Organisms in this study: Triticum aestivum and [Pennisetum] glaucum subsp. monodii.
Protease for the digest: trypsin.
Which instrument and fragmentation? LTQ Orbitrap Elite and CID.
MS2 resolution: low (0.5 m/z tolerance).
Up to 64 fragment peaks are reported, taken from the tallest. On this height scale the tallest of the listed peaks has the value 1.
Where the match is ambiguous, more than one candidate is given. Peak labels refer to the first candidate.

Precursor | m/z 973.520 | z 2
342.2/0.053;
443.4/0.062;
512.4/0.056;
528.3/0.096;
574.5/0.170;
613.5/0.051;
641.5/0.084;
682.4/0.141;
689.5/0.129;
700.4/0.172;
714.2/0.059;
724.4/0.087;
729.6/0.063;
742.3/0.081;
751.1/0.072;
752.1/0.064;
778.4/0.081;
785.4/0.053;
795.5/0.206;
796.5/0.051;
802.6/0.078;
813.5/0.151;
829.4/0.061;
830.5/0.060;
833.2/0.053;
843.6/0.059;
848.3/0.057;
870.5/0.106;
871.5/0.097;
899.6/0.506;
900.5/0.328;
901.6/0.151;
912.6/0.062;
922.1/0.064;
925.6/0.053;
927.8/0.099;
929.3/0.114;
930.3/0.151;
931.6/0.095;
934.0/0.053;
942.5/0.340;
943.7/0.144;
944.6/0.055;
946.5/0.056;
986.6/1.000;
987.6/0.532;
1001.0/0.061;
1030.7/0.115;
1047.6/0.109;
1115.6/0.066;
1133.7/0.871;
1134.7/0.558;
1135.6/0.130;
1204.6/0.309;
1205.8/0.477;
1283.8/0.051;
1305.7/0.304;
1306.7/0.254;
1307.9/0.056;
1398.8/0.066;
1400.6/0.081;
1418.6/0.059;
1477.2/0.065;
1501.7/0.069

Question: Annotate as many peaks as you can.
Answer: b3 = 342.2, b5 = 528.3, y5 = 574.5, a6 = 613.5, b6 = 641.5, y6 = 689.5, b7-H2O = 724.4, b7 = 742.3, b8-H2O = 795.5, y7 = 802.6, b8 = 813.5, y16-H2O++ = 843.6, y8 = 899.6, y8 iso1 = 900.5, b9-H2O = 942.5, b9-H2O iso1 = 943.7, y9 = 986.6, y9 iso1 = 987.6, b10 = 1047.6, y10-H2O = 1115.6, y10 = 1133.7, y10 iso1 = 1134.7, y11 = 1204.6, y12 = 1305.7, y12 iso1 = 1306.7

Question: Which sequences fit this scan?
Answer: LEVEGLTAFSPIDQASLR - confident

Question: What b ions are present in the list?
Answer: b3, b5, b6, b7, b8 and b10.

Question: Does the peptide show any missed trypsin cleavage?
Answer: No.

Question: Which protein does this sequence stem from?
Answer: isoleucine--tRNA ligase (LOC123155529, A0A3B6SU33, Triticum aestivum), residues 696 to 713; the same sequence is also encoded elsewhere (other genes: 7).

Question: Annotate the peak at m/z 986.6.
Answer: Peak m/z 986.6 -> y9: the last 9 residues (SPIDQASLR), charge 1+.